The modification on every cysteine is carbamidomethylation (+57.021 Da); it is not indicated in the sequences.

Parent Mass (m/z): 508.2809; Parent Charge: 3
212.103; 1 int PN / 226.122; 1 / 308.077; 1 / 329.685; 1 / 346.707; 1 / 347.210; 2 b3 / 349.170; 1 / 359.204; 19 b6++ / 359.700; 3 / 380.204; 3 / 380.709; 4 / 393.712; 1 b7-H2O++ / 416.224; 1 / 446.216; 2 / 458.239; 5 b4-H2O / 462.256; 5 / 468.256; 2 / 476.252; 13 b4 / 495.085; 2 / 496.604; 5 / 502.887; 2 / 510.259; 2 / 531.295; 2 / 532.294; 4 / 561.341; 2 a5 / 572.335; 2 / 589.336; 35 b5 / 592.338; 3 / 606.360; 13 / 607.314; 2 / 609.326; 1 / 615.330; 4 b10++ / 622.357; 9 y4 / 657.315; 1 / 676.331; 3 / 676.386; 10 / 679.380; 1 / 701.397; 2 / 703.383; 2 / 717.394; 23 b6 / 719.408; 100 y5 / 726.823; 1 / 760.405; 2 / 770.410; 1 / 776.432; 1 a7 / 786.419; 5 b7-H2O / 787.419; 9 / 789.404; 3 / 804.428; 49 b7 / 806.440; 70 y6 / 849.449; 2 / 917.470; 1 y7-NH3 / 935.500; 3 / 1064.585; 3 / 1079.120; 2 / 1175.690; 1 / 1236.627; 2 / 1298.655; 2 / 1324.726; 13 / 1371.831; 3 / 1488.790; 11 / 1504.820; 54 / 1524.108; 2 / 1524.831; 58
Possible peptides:
#1 KFAELQSPNK(+86.04)FK (highly likely, 85%)
Modifications: hydroxyisobutyrylation on K10; Formula: C71H111N17O20; Calculated monoisotopic mass: 1521.8191 Da; Intensity explained: 57%; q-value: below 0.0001; Species: Mus musculus; Residues the ladder does not order: K1-A3, N9-K10, F11-K12

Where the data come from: Species of origin: Mus musculus. The sample: material: kidney. Digestion was done with trypsin. Spectra were acquired on timsTOF Pro. The peak lists were processed by MaxQuant, which moves fragments of known charge to their 1+ m/z.